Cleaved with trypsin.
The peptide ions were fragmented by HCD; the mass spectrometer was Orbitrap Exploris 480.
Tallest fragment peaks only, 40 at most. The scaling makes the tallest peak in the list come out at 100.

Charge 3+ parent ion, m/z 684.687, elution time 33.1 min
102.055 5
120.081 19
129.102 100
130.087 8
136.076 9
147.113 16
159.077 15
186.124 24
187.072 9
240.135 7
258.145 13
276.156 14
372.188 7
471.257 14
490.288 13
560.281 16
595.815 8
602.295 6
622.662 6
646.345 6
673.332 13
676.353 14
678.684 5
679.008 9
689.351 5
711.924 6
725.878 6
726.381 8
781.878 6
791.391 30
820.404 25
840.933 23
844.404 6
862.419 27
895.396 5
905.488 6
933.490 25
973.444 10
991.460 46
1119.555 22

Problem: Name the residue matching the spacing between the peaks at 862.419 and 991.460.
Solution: The gap equals 129.041 and corresponds to glutamate (E), which has a residue mass of 129.043.

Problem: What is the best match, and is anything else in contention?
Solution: DAGKVMAFIKEADADTIEK
Match probability: 99%

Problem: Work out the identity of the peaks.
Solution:
102.055 → Imm-E
120.081 → Imm-F
129.102 → y1-18
130.087 → y1-17
147.113 → y1
159.077 → a2
186.124 → int(GK)
187.072 → b2
258.145 → y2-18
276.156 → y2
372.188 → b4
471.257 → b5
490.288 → y4
560.281 → y10^2
595.815 → b11^2
602.295 → b6
622.662 → y17^3
646.345 → y18^3
673.332 → b7
676.353 → y6
678.684 → prec-18^3
679.008 → prec-17^3
725.878 → y13^2
726.381 → y13^2 13C
781.878 → b15^2
820.404 → b8
840.933 → y15^2
844.404 → y8-18
862.419 → y8
905.488 → a9
933.490 → b9
973.444 → y9-18
991.460 → y9
1119.555 → y10